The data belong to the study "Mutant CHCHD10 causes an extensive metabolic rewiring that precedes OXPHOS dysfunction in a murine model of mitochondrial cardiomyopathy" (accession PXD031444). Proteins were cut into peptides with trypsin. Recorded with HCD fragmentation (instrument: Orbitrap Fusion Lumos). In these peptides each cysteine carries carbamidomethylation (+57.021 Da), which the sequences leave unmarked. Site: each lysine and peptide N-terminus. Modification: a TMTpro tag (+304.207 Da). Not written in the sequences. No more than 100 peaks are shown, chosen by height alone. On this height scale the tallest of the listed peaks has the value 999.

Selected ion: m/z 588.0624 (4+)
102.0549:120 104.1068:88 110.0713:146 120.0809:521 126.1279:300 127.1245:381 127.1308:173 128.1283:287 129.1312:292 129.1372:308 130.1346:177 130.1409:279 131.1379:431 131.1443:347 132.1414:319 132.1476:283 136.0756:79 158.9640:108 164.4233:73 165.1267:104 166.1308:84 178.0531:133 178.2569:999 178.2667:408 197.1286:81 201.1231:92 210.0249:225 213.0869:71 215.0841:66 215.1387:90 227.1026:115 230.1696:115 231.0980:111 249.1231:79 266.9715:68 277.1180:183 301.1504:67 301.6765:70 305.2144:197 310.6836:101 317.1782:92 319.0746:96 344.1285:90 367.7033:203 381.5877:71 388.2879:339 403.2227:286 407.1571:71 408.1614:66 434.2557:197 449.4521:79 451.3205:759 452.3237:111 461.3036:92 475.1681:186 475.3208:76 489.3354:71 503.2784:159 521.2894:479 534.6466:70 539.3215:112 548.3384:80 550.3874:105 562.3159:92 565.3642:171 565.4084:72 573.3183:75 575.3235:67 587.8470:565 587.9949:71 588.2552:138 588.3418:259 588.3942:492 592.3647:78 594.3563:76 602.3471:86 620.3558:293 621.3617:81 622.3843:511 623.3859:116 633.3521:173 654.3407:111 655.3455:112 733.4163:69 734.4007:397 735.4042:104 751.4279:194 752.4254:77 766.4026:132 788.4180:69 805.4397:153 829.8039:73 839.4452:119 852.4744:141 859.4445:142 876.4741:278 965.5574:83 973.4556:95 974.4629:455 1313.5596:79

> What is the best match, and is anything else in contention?
ESVNAAFEMTLTEGNK, high

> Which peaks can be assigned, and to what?
451.3205 y(1) | 565.3642 y(2) | 622.3843 y(3) | 751.4279 y(4) | 852.4744 y(5) | 965.5574 y(6) | 434.2557 b(1) | 521.2894 b(2) | 620.3558 b(3) | 734.4007 b(4) | 805.4397 b(5) | 876.4741 b(6) | 548.3384 y(2)-NH3 | 733.4163 y(4)-H2O | 367.7033 y(4)-NH3²⁺ | 503.2784 b(2)-H2O | 602.3471 b(3)-H2O | 788.4180 b(5)-NH3 | 859.4445 b(6)-NH3 | 592.3647 a(3) | 301.1504 internal-SVN | 408.1614 internal-FEM | 102.0549 immonium E | 120.0809 immonium F | 305.2144 cleaved tag | 126.1279 tag reporter | 127.1245 tag reporter | 127.1308 tag reporter | 128.1283 tag reporter | 129.1312 tag reporter | 129.1372 tag reporter | 130.1346 tag reporter | 130.1409 tag reporter | 131.1379 tag reporter | 131.1443 tag reporter | 132.1414 tag reporter | 132.1476 tag reporter | 452.3237 y(1) M+1 | 621.3617 b(3) M+1 | 623.3859 y(3) M+1 | 735.4042 b(4) M+1 | 752.4254 y(4) M+1

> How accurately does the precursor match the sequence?
The error is +1.1 ppm, given a calculated m/z of 588.0618.

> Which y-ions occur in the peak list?
y1, y2, y3, y4, y5 and y6.

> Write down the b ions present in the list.
b1, b2, b3, b4, b5 and b6.